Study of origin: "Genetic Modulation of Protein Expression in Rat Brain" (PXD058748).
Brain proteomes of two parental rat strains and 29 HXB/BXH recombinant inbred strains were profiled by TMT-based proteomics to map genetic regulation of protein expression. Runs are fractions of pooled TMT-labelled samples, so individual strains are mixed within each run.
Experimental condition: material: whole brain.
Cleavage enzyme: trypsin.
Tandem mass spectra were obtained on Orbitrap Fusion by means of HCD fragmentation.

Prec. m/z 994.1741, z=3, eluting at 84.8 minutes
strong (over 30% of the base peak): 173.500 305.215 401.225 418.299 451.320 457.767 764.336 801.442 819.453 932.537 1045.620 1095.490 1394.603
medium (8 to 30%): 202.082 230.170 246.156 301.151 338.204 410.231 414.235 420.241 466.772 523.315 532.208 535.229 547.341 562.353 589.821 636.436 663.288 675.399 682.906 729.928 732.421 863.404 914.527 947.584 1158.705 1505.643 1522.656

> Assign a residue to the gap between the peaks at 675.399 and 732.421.
That is a gap of 57.022, so it matches glycine (G) (residue mass 57.021).

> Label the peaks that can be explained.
{"246.156": "y2 +AR", "535.229": "y4 +C(+57.02)E", "663.288": "y5 +Q", "764.336": "y6 +T", "863.404": "y7 +V", "1095.490": "y9 +TM", "1394.603": "y12 +PSD", "1522.656": "y13 +Q", "418.299": "b1 +(+304.21)-I", "547.341": "b2 +E", "675.399": "b3 +Q", "732.421": "b4 +G", "819.453": "b5 +S", "932.537": "b6 +L", "1045.620": "b7 +I", "1158.705": "b8 +L", "1505.643": "y13-NH3", "801.442": "b5-H2O", "914.527": "b6-H2O", "202.082": "int. SN", "301.151": "int. SNV", "414.235": "int. LSNV", "532.208": "int. PSDTM", "305.215": "intact tag"}

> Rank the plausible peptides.
  (+304.21)-IEQGSLILSNVQPSDTMVTQC(+57.02)EAR (near certain)

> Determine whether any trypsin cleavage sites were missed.
No missed sites.

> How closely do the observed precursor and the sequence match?
Against the calculated m/z of 994.1728, the error is +1.3 ppm.

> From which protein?
Neural cell adhesion molecule L1 (L1cam, Q05695), residues 383 to 406; the same sequence is also encoded elsewhere (other genes: 1).

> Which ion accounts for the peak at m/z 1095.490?
m/z 1095.490 corresponds to y9, i.e. the last 9 residues (TMVTQCEAR), charge 1+.